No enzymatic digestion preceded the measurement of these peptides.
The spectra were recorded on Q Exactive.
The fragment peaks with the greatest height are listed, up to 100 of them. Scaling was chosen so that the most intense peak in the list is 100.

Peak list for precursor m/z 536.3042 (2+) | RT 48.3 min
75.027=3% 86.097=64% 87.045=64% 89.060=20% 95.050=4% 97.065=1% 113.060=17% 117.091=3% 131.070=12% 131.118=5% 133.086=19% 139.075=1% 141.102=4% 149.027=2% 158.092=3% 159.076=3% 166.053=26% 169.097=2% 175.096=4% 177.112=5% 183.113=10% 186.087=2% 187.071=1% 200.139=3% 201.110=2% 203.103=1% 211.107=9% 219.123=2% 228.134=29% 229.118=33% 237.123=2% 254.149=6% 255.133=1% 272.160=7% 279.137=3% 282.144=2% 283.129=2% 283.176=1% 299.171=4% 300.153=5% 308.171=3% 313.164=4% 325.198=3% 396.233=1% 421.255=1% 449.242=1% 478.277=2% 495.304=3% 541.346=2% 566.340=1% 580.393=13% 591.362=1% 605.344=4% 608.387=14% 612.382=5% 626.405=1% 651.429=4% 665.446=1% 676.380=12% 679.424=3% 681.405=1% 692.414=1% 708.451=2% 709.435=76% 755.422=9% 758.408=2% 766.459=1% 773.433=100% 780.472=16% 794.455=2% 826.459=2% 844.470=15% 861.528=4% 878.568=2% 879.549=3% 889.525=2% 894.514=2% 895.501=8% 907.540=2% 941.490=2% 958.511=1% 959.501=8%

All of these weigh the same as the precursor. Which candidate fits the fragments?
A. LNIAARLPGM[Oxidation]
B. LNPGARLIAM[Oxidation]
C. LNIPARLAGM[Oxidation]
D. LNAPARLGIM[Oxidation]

Candidate D: LNAPARLGIM[Oxidation].

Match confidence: high
Assigned peaks:
m/z 166.053: y1
m/z 279.137: y2
m/z 449.242: y4
m/z 605.344: y5
m/z 676.380: y6
m/z 773.433: y7
m/z 844.470: y8
m/z 958.511: y9
m/z 228.134: b2
m/z 299.171: b3
m/z 272.160: y3-CH4SO
m/z 541.346: y5-CH4SO
m/z 612.382: y6-CH4SO
m/z 709.435: y7-CH4SO
m/z 780.472: y8-CH4SO
m/z 894.514: y9-CH4SO
m/z 941.490: y9-NH3
m/z 211.107: b2-NH3
m/z 282.144: b3-NH3
m/z 889.525: b9-NH3
m/z 200.139: a2
m/z 325.198: internal PAR
m/z 396.233: internal APAR
m/z 495.304: internal PARLG
m/z 608.387: internal PARLGI
m/z 86.097: Imm-L/I